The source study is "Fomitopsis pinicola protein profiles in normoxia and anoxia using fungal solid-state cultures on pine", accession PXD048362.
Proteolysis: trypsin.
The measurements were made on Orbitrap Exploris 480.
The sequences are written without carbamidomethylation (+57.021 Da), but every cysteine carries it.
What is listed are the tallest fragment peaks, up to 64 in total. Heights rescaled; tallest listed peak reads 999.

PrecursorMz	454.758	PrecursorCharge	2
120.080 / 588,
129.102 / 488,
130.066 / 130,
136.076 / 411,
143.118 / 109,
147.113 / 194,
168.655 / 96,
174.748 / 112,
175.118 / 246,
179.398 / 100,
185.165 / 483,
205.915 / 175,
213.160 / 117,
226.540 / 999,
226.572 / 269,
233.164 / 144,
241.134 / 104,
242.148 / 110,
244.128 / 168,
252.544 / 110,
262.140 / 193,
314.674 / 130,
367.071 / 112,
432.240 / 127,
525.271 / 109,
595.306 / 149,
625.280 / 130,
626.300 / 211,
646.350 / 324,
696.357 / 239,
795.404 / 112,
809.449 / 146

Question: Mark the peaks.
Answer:
mz,ion
147.113,y1 +K
262.140,y2 +D
595.306,y5 +YGL
696.357,y6 +T
809.449,y7 +L
213.160,b2 +VL
129.102,y1-18
244.128,y2-18
185.165,a2
136.076,immonium Y

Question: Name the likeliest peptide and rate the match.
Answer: VLTYGLDK
Est. probability: 0.99
Alternatives: none close

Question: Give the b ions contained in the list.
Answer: b2.

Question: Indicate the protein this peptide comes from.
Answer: chitin synthase (FOMPIDRAFT_72097, S8ECB2, Fomitopsis schrenkii), residues 199 to 206; the same sequence is also encoded elsewhere (other genes: 1).

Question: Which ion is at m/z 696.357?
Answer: It is y6 at m/z 696.357: the last 6 residues (TYGLDK), charge 1+.

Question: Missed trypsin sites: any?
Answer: No missed cleavages.